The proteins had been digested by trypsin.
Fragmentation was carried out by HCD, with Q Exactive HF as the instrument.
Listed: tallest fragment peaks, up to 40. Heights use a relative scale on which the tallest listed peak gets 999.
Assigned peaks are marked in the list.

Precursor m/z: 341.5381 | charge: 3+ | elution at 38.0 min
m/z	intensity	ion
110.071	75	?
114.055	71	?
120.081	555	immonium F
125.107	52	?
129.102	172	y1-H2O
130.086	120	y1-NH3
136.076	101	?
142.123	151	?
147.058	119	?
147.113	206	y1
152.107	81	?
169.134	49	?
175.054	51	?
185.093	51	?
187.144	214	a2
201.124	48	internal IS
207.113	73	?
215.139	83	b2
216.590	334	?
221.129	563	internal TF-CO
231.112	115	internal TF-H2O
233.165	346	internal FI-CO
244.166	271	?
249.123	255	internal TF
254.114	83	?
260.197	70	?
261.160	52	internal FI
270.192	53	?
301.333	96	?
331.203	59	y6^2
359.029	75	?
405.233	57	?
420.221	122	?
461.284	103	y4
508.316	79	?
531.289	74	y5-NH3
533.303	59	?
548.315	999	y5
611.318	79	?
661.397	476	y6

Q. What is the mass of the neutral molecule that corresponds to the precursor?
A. In daltons, 1021.592, from (m/z − 1.00728) × 3.

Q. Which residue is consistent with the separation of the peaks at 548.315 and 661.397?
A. The residue matching the gap of 113.082 is leucine or isoleucine (L/I), residue mass 113.084.

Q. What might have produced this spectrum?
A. LTFISGRTK (confidence 0.99)

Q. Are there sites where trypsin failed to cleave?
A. 1 (after R7).